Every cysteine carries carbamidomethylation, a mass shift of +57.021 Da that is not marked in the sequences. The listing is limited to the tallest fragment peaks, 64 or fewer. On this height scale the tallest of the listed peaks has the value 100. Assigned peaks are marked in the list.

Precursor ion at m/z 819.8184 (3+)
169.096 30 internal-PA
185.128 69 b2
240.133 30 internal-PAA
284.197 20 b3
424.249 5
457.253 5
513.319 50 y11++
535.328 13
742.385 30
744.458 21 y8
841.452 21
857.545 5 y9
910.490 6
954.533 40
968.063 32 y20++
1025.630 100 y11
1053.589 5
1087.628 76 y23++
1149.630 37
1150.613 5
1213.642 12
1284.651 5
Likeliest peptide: LAVPAAPVVKGDSQVPAIAAASILAK (low, 60%)
Observed mass: 2456.433 Da

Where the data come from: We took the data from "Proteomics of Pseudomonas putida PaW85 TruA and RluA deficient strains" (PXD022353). Species of origin: Pseudomonas putida KT2440. The sample: strain: PaW85 (KT2440 isogenic); material: whole cells; genotype: rluA deletion; medium: M9 glucose + casamino acids; time: mid-log phase. Enzymatic digestion was performed using trypsin. The instrument used was LTQ Orbitrap XL.